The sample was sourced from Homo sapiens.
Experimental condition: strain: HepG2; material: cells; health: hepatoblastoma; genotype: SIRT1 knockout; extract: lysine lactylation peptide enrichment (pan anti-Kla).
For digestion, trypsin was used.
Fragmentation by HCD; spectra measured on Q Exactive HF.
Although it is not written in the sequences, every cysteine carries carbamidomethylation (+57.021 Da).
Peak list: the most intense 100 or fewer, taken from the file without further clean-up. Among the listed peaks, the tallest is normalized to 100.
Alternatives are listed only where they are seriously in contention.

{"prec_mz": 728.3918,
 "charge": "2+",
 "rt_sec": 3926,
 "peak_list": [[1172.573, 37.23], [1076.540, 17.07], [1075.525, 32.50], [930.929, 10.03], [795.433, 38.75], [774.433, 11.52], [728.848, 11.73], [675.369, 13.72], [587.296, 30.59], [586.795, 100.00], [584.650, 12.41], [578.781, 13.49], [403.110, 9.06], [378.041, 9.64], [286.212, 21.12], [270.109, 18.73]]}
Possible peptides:
  LGLPGDEVDNK(lac)VK (outside chance)
Observed mass: 1454.769 Da
Peak annotations: 675.37 [y5] | 774.43 [y6] | 1075.53 [y9] | 1172.57 [y10] | 586.80 [y10²⁺] | 270.11 [PGD internal] | 587.30 [y10²⁺ M+1]